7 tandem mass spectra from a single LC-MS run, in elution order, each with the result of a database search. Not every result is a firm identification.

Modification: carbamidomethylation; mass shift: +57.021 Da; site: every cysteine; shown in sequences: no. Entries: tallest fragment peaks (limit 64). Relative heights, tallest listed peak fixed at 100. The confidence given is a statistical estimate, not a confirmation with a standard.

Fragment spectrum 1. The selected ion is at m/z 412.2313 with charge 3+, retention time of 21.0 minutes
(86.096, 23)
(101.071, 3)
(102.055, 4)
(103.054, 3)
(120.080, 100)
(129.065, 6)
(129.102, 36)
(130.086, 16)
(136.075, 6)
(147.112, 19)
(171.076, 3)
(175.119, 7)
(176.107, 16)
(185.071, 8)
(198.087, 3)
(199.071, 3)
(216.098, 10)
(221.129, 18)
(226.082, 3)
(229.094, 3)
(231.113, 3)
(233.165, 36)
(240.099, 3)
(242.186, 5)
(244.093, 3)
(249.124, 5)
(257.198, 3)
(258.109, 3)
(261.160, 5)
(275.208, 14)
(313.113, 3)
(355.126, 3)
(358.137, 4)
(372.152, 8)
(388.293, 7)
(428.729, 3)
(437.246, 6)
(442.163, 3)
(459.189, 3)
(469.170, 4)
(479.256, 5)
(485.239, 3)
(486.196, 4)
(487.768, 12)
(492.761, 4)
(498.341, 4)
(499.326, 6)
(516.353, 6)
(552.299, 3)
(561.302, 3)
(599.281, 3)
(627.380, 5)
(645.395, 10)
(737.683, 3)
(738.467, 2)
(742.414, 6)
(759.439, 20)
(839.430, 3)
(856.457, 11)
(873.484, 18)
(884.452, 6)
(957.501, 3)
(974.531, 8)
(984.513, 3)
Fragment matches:
86.096  imm L/I
101.071  imm Q
102.055  imm E
120.080  imm F
129.102  y1-H2O
130.086  y1-NH3
147.112  y1
198.087  internal TN-H2O
216.098  internal TN
221.129  internal FT-CO
226.082  internal NE-H2O
229.094  internal NN
231.113  internal FT-H2O
233.165  a2
240.099  internal EQ-H2O
242.186  internal LK
244.093  internal NE
249.124  internal FT
257.198  y2-H2O
258.109  internal EQ
261.160  b2
275.208  y2
358.137  internal NNE
372.152  internal NEQ
388.293  y3
428.729  y7-NH3²⁺
437.246  y7²⁺
479.256  y8-NH3²⁺
485.239  internal NEQL
486.196  internal NNEQ
487.768  y8²⁺
498.341  y4-H2O
499.326  y4-NH3
516.353  y4
552.299  y9-H2O²⁺
561.302  y9²⁺
627.380  y5-H2O
645.395  y5
742.414  y6-NH3
759.439  y6
856.457  y7-NH3
873.484  y7
957.501  y8-NH3
974.531  y8
Possible identities:
- LFTNNEQLKK (99%)
Precursor mass error: +0.3 ppm | Share of listed intensity explained: 84% | Precursor neutral mass: 1233.672 Da

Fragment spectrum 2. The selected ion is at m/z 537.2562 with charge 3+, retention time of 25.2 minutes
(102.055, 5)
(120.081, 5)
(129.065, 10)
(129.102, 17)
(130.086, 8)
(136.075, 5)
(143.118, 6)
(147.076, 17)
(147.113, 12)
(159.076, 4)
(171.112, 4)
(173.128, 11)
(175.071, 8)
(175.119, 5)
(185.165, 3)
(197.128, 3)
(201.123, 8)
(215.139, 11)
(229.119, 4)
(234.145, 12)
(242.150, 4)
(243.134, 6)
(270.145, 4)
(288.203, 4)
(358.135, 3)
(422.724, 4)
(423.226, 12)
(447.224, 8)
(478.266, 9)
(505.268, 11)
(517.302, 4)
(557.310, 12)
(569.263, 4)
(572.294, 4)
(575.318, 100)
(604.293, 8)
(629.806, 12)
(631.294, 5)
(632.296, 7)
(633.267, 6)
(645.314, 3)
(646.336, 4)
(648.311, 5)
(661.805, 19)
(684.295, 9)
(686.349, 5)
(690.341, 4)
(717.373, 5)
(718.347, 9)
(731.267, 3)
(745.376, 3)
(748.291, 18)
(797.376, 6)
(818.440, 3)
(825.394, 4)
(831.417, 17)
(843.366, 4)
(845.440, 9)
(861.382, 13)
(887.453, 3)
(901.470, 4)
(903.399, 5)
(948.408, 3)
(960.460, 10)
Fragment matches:
120.081  imm F
129.102  y1-H2O
130.086  y1-NH3
147.076  a2
147.113  y1
173.128  internal SL-CO
175.071  b2
201.123  internal SL
229.119  internal LN[Deamidated]
234.145  y2
270.145  b3-H2O
358.135  internal N[Deamidated]NQ
478.266  y4
557.310  y5-H2O
572.294  y10-CH4SO²⁺
575.318  y5
604.293  y10²⁺
629.806  y11-CH4SO²⁺
661.805  y11²⁺
686.349  y12-CH4SO²⁺
690.341  y6
718.347  y12²⁺
818.440  y7
Possible identities:
- SSLN[Deamidated]NQM[Oxidation]KDPPFSK (90%)
- SSLNN[Deamidated]QM[Oxidation]KDPPFSK (5%)
Same sequence; the site is what is uncertain.
Precursor mass error: +0.9 ppm | Share of listed intensity explained: 53% | Precursor neutral mass: 1608.747 Da

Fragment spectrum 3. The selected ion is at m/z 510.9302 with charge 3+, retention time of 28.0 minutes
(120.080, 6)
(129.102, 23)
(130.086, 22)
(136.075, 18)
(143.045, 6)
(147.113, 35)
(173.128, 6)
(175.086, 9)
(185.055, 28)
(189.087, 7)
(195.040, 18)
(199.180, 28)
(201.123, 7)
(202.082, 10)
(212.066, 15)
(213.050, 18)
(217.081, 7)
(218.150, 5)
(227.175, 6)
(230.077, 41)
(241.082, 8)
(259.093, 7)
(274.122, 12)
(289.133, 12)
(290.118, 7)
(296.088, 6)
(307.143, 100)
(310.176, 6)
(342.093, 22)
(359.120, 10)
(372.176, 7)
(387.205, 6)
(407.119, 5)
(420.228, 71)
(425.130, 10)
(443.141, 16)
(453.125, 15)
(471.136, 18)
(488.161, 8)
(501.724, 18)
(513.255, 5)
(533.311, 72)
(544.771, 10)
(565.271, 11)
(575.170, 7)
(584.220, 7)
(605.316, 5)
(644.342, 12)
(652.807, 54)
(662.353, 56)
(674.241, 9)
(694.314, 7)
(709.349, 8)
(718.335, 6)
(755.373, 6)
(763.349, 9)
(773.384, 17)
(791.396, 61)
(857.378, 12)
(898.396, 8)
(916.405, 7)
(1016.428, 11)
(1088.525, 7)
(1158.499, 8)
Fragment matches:
129.102  y1-H2O
130.086  y1-NH3
147.113  y1
199.180  a2
201.123  y2-NH3
218.150  y2
227.175  b2
544.771  y10²⁺
652.807  y12²⁺
709.349  y13²⁺
1088.525  y10
Possible identities:
- LISEADVN[Deamidated]RQDAAK (40%)
- LISEADVNRQ[Deamidated]DAAK (30%)
- other (30%)
Same sequence; the site is what is uncertain.
Precursor neutral mass: 1529.769 Da

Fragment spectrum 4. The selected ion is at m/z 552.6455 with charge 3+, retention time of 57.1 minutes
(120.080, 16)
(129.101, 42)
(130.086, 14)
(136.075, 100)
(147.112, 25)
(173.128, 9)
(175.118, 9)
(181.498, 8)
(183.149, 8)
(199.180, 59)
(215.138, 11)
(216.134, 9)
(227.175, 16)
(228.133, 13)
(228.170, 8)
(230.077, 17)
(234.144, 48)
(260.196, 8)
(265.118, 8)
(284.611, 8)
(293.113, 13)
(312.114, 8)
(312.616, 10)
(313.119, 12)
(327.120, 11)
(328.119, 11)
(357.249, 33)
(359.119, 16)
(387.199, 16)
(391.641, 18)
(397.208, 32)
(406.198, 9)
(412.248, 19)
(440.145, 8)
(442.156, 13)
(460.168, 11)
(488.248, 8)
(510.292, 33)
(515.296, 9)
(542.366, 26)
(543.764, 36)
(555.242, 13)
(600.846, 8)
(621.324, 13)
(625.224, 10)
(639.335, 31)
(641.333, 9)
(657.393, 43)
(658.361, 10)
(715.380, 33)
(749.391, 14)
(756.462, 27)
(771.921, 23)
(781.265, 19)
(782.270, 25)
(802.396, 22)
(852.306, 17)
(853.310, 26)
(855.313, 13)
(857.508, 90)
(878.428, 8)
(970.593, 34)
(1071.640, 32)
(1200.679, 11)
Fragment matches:
129.101  y1-H2O
130.086  y1-NH3
147.112  y1
199.180  a2
227.175  b2
260.196  y2
357.249  y3
359.119  internal NN[Deamidated]E
460.168  internal NN[Deamidated]ET
542.366  y5
600.846  y11²⁺
641.333  b12-H2O²⁺
657.393  y6
658.361  y12²⁺
715.380  y13²⁺
756.462  y7
771.921  y14²⁺
857.508  y8
970.593  y9
1071.640  y10
1200.679  y11
Possible identities:
- ILNN[Deamidated]ETITVDGKPIK (85%)
- ILN[Deamidated]NETITVDGKPIK (15%)
Same sequence; the site is what is uncertain.
Precursor mass error: +0.3 ppm | Share of listed intensity explained: 43% | Precursor neutral mass: 1654.915 Da

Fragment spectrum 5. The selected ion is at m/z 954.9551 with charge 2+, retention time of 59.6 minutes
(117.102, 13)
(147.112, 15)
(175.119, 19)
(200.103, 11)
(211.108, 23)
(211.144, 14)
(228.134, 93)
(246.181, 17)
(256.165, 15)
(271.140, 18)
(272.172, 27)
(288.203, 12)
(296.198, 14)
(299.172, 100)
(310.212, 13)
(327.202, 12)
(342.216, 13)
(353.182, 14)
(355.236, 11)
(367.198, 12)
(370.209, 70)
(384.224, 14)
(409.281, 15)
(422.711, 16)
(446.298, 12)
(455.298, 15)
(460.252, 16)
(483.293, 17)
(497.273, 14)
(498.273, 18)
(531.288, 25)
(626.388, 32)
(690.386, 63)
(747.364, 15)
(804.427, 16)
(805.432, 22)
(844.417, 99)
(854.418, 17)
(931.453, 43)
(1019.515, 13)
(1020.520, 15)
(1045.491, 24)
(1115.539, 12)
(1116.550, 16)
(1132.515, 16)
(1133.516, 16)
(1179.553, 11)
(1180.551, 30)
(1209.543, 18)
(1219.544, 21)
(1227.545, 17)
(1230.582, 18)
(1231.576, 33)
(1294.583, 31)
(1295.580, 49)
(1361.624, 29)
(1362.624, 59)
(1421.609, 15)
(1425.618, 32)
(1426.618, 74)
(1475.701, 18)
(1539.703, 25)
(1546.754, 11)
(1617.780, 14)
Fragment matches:
147.112  y1
211.108  b2-NH3
228.134  b2
246.181  y2
256.165  internal AAI
271.140  internal QAA
299.172  b3
342.216  a4
353.182  b4-NH3
370.209  b4
384.224  internal QAAI
446.298  y4
455.298  a5
483.293  b5
626.388  y6-CH4SO
690.386  y6
804.427  y7
805.432  y7 13C
1019.515  y9
1020.520  y9 13C
1179.553  y10
1180.551  y10 13C
1230.582  y11-CH4SO
1231.576  y11-CH4SO 13C
1294.583  y11
1295.580  y11 13C
1361.624  y12-CH4SO
1362.624  y12-CH4SO 13C
1425.618  y12
1426.618  y12 13C
Possible identities:
- VQAAIMDCSQNPM[Oxidation]SIVK via the M+1 peak (98%)
Share of listed intensity explained: 59% | Precursor neutral mass: 1907.896 Da (M+1 peak)

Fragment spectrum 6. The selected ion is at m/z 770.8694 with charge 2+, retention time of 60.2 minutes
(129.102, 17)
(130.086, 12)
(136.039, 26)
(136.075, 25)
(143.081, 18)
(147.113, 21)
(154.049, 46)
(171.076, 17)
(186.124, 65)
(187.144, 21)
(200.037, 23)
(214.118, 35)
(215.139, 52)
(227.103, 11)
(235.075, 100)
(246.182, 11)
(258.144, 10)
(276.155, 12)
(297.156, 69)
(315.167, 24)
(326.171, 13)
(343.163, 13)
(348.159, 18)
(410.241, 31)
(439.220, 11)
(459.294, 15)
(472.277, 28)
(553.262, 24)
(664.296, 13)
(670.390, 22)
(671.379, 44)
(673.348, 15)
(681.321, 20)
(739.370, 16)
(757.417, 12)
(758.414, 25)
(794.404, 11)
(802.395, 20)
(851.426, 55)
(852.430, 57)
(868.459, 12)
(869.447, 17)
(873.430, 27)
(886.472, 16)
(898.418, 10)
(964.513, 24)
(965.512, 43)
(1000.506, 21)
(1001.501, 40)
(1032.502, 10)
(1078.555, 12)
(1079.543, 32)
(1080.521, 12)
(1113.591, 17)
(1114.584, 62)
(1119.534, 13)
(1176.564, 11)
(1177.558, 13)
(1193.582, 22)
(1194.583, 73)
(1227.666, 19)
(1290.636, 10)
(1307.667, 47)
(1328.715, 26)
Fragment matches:
129.102  y1-H2O
130.086  y1-NH3
136.075  imm Y
147.113  y1
171.076  b2-CH4SO
235.075  b2
258.144  y2-H2O
276.155  y2
343.163  internal LN[Deamidated]N
348.159  b3
439.220  y3
553.262  y4
664.296  y5-NH3
681.321  y5
794.404  y6
851.426  y7
852.430  y7 13C
964.513  y8
1078.555  y9
1176.564  y10-NH3
1177.558  y10-NH3 13C
1193.582  y10
Possible identities:
- SM[Oxidation]LN[Deamidated]NLGLQNYEK (55%)
- SM[Oxidation]LNN[Deamidated]LGLQNYEK (45%)
Same sequence; the site is what is uncertain.
Precursor neutral mass: 1539.724 Da

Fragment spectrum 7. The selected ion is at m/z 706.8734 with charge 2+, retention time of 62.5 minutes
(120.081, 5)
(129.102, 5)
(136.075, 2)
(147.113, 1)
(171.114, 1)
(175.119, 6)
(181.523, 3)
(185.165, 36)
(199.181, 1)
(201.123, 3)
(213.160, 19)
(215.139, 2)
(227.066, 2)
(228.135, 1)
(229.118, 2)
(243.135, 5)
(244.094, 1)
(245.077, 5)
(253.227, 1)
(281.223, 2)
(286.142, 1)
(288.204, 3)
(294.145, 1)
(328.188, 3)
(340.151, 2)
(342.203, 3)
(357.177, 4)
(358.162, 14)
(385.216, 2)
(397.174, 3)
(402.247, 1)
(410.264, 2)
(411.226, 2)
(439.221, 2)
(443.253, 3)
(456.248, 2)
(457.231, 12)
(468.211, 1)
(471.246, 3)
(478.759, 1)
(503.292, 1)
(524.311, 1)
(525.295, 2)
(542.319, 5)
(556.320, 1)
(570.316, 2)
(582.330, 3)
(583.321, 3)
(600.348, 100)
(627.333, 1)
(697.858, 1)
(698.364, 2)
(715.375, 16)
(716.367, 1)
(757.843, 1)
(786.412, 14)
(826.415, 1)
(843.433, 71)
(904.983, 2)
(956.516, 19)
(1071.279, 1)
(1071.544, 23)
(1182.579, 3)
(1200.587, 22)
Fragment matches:
171.114  internal LG
175.119  y1
185.165  a2
201.123  internal N[Deamidated]L-CO
213.160  b2
215.139  internal LE-CO
227.066  internal EN[Deamidated]-H2O
228.135  internal NI
229.118  internal N[Deamidated]L
243.135  internal LE
244.094  internal GAD
245.077  internal EN[Deamidated]
286.142  internal N[Deamidated]LG
288.204  y2
340.151  internal LEN[Deamidated]-H2O
342.203  b3
357.177  internal N[Deamidated]LGA
358.162  internal LEN[Deamidated]
385.216  y3-NH3
402.247  y3
439.221  b4-H2O
457.231  b4
471.246  internal LEN[Deamidated]L
478.759  y9²⁺
503.292  y4
542.319  a5
570.316  b5
583.321  y5-NH3
600.348  y5
627.333  b6
715.375  y6
786.412  y7
843.433  y8
956.516  y9
1071.544  y10
1182.579  y11-H2O
1200.587  y11
Possible identities:
- VLEN[Deamidated]LGADPTNIR (99%)
Precursor mass error: +1.1 ppm | Share of listed intensity explained: 88% | Precursor neutral mass: 1411.732 Da

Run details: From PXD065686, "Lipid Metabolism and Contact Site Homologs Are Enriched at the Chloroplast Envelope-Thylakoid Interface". This sample is of Lathyrus oleraceus origin. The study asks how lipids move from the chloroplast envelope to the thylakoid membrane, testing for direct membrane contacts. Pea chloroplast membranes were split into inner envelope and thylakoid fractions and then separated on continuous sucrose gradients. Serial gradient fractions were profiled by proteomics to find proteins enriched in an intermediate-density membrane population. Sample conditions: material: chloroplast membrane fraction; extract: sucrose gradient membrane fraction, in-gel tryptic digest. Proteolytic enzyme: trypsin. The spectra were recorded on Orbitrap Eclipse.